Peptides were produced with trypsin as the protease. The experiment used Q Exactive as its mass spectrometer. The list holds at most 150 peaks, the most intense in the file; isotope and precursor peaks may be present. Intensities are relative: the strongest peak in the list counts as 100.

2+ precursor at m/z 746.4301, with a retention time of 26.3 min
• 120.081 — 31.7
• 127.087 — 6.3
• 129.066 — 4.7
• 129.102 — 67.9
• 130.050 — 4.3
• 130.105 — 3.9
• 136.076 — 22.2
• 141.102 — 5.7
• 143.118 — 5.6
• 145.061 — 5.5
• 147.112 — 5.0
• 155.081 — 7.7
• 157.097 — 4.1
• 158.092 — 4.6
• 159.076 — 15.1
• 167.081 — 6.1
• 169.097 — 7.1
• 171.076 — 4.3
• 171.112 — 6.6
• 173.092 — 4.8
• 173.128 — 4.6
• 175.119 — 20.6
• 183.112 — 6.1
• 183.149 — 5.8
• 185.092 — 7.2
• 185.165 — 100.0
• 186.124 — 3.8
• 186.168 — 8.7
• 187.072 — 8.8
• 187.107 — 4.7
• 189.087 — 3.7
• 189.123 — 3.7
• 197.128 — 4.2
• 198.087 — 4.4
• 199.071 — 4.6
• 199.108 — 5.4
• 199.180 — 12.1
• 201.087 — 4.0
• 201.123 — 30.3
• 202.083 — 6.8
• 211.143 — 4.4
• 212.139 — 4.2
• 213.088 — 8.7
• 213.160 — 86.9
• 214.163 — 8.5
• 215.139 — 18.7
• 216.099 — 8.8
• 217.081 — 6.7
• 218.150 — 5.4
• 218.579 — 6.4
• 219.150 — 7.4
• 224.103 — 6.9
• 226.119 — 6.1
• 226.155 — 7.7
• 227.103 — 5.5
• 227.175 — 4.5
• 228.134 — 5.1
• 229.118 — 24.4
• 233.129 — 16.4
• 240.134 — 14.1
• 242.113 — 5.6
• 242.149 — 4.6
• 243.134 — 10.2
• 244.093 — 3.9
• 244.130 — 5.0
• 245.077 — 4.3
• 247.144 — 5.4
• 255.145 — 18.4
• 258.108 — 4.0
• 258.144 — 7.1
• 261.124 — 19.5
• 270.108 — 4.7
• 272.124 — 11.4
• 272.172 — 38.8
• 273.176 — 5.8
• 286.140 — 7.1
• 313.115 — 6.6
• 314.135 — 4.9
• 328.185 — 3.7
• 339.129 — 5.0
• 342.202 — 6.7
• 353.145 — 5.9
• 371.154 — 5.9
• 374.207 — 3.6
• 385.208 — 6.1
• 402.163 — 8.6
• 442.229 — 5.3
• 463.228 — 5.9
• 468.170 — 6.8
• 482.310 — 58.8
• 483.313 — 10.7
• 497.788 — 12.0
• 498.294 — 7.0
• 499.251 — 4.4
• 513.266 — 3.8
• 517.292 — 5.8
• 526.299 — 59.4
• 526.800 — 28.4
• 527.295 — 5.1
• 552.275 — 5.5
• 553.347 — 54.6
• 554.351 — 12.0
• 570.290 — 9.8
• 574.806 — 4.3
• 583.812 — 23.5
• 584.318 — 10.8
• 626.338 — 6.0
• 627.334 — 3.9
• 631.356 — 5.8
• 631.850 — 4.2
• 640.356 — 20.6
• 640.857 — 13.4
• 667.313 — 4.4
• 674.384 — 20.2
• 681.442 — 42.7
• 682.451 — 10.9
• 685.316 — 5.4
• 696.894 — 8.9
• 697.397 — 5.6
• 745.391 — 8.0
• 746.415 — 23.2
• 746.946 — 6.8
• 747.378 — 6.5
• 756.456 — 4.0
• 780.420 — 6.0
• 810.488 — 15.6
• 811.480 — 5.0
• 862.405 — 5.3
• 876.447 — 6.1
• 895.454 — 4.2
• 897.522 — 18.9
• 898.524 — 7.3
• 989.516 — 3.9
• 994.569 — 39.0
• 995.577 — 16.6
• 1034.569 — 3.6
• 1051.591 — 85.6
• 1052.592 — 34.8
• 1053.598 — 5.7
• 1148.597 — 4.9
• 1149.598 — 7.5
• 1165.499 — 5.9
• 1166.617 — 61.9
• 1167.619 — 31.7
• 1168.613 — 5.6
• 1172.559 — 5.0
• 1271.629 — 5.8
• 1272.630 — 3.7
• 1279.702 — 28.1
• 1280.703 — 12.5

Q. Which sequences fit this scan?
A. VLIDGPSEKAPIPR
Estimated probability: 99%

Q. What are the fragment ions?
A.
int(GP-28)	127.087
int(AP-28)	141.102
int(GP)	155.081
int(PS-28)	157.097
y1-17	158.092
int(PS-18)	167.081
int(AP)	169.097
y1	175.119
int(PI-28)	183.149
int(PS)	185.092
a2	185.165
a2 isotope	186.168
int(SE-28)	189.087
int(SE-18)	199.071
int(LI-28)	199.180
int(ID-28)	201.123
int(PI)	211.143
b2	213.160
b2 isotope	214.163
int(SE)	217.081
int(GPS-18)	224.103
int(LI)	227.175
int(ID)	229.118
int(EK-18)	240.134
int(GPS)	242.113
y2-17	255.145
int(EK)	258.144
int(DGP)	270.108
y2	272.172
y2 isotope	273.176
int(IDG)	286.140
int(PSE)	314.135
int(LID)	342.202
int(GPSE)	371.154
int(PSEK)	442.229
y4	482.310
y4 isotope	483.313
y9^2	497.788
y9^2 isotope	498.294
int(PSEKA)	513.266
y10-18^2	517.292
y10^2	526.299
y10^2 isotope	526.800
y5	553.347
y5 isotope	554.351
y11-18^2	574.806
y11^2	583.812
y11^2 isotope	584.318
y12^2	640.356
y12^2 isotope	640.857
y6	681.442
y6 isotope	682.451
y13^2	696.894
y13^2 isotope	697.397
y7	810.488
y8	897.522
y8 isotope	898.524
y9	994.569
y9 isotope	995.577
y10-17	1034.569
y10	1051.591
y10 isotope	1052.592
y10 2nd isotope	1053.598
y11-18	1148.597
y11-17	1149.598
y11	1166.617
y11 isotope	1167.619
y11 2nd isotope	1168.613
y12	1279.702
y12 isotope	1280.703

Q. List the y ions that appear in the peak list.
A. y1, y2, y4, y5, y6, y7, y8, y9, y10, y11, y12 and y13.

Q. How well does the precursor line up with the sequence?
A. Theoretical m/z 746.4301; mass error 0.0 ppm.